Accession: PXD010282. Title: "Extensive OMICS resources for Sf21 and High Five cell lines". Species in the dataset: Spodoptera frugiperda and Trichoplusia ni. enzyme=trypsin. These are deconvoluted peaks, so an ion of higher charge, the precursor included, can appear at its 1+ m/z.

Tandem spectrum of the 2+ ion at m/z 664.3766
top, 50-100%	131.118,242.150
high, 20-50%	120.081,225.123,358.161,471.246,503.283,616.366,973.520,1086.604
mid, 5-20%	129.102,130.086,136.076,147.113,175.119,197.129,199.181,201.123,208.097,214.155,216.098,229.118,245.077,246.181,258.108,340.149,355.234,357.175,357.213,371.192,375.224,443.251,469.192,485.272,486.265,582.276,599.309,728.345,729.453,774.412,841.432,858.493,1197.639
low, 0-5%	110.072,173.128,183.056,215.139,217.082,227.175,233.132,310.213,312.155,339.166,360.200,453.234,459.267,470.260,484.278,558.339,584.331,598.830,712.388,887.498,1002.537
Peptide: LQIDEIIQEVK
ID confidence: confident
Formula: C59H102N14O20
Theoretical neutral mass: 1326.7395 Da
Precursor mass error: -0.6 ppm
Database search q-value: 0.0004
Measured neutral mass: 1326.739 Da
Residues the ladder does not order: L1-Q2
Annotated peaks:
b2: 242.150
y9: 1086.604
b2-NH3: 225.123
int IDE: 358.161
y8: 973.520
y5: 616.366
int IDEI: 471.246
y4: 503.283
y1: 147.113
int DE: 245.077
int IQE: 371.192
a2: 214.155
y2: 246.181
y6: 729.453
y7: 858.493
y1-H2O: 129.102
y3-H2O: 357.213
int QE: 258.108
y1-NH3: 130.086
y3: 375.224
b5: 599.309
int ID: 229.118
y4-H2O: 485.272
y10-NH3: 1197.639
int QID: 357.175
int IDE-H2O: 340.149
b3: 355.234
b5-NH3: 582.276
int ID-CO: 201.123
int II-CO: 199.181
int II: 227.175
y10-H2O^2: 598.830
int EIIQ: 484.278
b4: 470.260
b4-NH3: 453.234
int DE-CO: 217.082
b6: 712.388